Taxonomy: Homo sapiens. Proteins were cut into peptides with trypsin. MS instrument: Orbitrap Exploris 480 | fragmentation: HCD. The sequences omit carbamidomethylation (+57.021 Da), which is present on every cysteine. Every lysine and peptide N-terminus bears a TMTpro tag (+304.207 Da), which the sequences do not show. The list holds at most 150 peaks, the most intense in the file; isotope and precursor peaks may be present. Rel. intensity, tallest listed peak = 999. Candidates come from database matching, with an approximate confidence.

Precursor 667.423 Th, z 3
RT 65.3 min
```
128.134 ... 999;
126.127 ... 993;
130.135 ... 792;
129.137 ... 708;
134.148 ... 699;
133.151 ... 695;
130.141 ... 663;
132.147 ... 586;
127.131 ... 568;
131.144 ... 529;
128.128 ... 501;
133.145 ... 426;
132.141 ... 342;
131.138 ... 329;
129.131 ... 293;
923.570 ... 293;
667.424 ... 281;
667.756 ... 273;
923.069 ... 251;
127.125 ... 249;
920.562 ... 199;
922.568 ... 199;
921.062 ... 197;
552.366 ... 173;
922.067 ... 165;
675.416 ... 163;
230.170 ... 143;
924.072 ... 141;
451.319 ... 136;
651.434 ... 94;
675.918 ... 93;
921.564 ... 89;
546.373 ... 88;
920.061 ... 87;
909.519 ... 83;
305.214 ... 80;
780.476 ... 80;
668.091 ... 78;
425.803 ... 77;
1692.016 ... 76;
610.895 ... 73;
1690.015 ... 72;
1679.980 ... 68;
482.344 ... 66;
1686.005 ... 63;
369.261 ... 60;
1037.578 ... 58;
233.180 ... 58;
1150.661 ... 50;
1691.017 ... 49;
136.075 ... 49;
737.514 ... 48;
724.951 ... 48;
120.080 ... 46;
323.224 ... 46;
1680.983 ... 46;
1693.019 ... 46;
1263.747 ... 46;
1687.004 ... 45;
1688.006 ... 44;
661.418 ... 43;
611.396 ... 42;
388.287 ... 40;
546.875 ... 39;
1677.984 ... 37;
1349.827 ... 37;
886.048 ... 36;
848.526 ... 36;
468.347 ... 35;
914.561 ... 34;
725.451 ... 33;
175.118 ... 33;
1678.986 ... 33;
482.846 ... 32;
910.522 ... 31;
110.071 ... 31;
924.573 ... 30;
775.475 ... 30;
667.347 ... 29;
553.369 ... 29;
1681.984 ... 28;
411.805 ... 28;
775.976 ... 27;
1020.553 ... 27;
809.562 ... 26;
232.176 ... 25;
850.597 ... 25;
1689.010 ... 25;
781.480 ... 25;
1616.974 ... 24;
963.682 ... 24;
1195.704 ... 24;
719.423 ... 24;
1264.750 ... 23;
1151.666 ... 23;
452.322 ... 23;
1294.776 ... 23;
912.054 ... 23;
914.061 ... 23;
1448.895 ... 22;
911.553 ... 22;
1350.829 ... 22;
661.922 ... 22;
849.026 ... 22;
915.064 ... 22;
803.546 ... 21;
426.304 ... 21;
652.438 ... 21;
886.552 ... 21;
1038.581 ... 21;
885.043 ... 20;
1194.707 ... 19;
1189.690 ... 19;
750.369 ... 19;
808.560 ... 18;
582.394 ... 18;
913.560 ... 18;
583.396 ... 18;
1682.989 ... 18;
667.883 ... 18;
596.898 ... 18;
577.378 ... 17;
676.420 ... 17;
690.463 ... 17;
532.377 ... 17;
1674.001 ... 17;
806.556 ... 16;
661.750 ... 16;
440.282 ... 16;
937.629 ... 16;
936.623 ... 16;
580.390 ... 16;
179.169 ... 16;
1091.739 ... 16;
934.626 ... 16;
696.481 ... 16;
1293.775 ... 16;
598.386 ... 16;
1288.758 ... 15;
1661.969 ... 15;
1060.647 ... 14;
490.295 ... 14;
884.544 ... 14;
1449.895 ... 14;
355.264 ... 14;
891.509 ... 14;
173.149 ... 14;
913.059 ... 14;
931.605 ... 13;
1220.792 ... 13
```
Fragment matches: 128.134 [reporter ion], 126.127 [reporter ion], 130.135 [reporter ion], 129.137 [reporter ion], 134.148 [reporter ion], 133.151 [reporter ion], 130.141 [reporter ion], 132.147 [reporter ion], 127.131 [reporter ion], 131.144 [reporter ion], 128.128 [reporter ion], 133.145 [reporter ion], 132.141 [reporter ion], 131.138 [reporter ion], 129.131 [reporter ion], 667.424 [p+++], 667.756 [p+++ iso1], 127.125 [reporter ion], 552.366 [y2+], 675.416 [b6++], 451.319 [y1+], 651.434 [y3+], 675.918 [b6++ iso1], 546.373 [b4++], 909.519 [y5+], 305.214 [intact tag], 780.476 [y4+], 668.091 [p+++ iso2], 425.803 [b2++], 610.895 [b5++], 482.344 [b3++], 369.261 [b1++], 1037.578 [y6+], 1150.661 [y7+], 737.514 [b1+], 724.951 [b7++], 1263.747 [y8+], 661.418 [p-H2O+++], 611.396 [b5++ iso1], 546.875 [b4++ iso1], 1349.827 [b6+], 725.451 [b7++ iso1], 482.846 [b3++ iso1], 910.522 [y5+ iso1], 775.475 [b8++], 553.369 [y2+ iso1], 775.976 [b8++ iso1], 1020.553 [y6-NH3+], 850.597 [b2+], 781.480 [y4+ iso1], 963.682 [b3+], 1264.750 [y8+ iso1], 1151.666 [y7+ iso1], 452.322 [y1+ iso1], 1448.895 [b7+], 1350.829 [b6+ iso1], 426.304 [b2++ iso1], 652.438 [y3+ iso1], 1038.581 [y6+ iso1], 676.420 [b6++ iso2], 661.750 [p-H2O+++ iso1], 1091.739 [b4+], 1449.895 [b7+ iso1], 891.509 [y5-H2O+], 1220.792 [b5+]
Candidate sequences:
* KLLQEEVTK - 0.99
Calculated monoisotopic mass: 1999.2499 Da
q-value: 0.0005
Source protein: Periostin (POSTN, Q15063)
Protein positions: 778-786